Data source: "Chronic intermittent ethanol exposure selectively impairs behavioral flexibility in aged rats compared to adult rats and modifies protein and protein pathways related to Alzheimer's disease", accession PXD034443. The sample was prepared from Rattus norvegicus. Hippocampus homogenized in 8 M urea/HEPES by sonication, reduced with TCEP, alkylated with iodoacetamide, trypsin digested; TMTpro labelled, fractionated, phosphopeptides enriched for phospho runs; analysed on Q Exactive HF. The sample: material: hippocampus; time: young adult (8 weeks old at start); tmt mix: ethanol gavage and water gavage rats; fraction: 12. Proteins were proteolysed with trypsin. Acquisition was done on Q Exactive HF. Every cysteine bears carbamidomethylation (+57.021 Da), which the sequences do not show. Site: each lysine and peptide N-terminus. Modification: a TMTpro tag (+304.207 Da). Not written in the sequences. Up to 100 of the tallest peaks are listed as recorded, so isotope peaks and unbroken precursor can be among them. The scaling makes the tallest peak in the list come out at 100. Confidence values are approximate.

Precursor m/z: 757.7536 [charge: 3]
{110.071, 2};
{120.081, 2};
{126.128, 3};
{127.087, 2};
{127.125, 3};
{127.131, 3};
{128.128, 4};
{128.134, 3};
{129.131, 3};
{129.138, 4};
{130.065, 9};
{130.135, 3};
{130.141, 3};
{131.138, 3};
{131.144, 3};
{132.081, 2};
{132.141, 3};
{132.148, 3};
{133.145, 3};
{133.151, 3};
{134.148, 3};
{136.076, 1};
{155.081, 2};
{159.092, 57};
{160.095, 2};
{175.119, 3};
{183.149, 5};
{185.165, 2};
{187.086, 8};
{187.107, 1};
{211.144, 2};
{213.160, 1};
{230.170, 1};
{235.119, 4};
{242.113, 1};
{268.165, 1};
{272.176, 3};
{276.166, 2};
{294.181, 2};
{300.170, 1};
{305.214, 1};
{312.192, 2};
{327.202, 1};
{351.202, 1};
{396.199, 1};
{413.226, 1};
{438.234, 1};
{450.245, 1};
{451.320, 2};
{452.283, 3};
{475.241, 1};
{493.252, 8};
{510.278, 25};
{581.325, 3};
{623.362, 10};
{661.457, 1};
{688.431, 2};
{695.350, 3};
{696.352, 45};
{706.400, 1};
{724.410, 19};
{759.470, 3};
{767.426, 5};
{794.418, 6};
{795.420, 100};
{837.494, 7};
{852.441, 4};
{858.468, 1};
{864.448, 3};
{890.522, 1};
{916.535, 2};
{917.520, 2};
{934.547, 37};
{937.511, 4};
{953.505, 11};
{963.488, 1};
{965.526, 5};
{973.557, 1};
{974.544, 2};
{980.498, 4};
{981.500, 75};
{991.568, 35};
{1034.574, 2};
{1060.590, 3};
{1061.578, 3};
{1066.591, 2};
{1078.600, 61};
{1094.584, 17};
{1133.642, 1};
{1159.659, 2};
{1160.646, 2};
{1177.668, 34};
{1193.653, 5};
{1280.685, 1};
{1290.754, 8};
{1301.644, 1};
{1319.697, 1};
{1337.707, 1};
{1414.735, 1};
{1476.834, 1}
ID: FEDVWIVSGPLTLPHTR (confidence 99%)
PTMs: only the fixed ones
Formula: C100[13C]7H164N24[15N]2O28
Monoisotopic mass: 2270.2384 Da
Bonds covered: 16 of 16
Neutral mass: 2270.239 Da
Fragment annotation:
- y1, 175.119
- y2, 276.166
- y3, 413.226
- y4, 510.278
- y5, 623.362
- y6, 724.410
- y7, 837.494
- y8, 934.547
- y9, 991.568
- y10, 1078.600
- y11, 1177.668
- y12, 1290.754
- y13, 1476.834
- b1, 452.283
- b2, 581.325
- b3, 696.352
- b4, 795.420
- b5, 981.500
- b6, 1094.584
- b7, 1193.653
- b8, 1280.685
- b9, 1337.707
- y3-NH3, 396.199
- y4-NH3, 493.252
- y6-H2O, 706.400
- y8-H2O, 916.535
- y8-NH3, 917.520
- y9-H2O, 973.557
- y9-NH3, 974.544
- y10-H2O, 1060.590
- y10-NH3, 1061.578
- y11-H2O, 1159.659
- y11-NH3, 1160.646
- b5-H2O, 963.488
- b9-H2O, 1319.697
- a4, 767.426
- a5, 953.505
- a6, 1066.591
- int(GP-CO), 127.087
- int(GP), 155.081
- int(PL-CO), 183.149
- int(IV-CO), 185.165
- int(VS), 187.107
- int(PL), 211.144
- int(IV), 213.160
- int(PH), 235.119
- int(SGP), 242.113
- int(GPL), 268.165
- int(WI-CO), 272.176
- int(PLT-H2O), 294.181
- int(WI), 300.170
- int(PLT), 312.192
- imm H, 110.071
- imm F, 120.081
- imm W, 159.092
- cleaved tag, 305.214
- reporter ion, 126.128
- reporter ion, 127.125
- reporter ion, 127.131
- reporter ion, 128.128
- reporter ion, 128.134
- reporter ion, 129.131
- reporter ion, 129.138
- reporter ion, 130.135
- reporter ion, 130.141
- reporter ion, 131.138
- reporter ion, 131.144
- reporter ion, 132.141
- reporter ion, 132.148
- reporter ion, 133.145
- reporter ion, 133.151
- reporter ion, 134.148
- imm W M+1, 160.095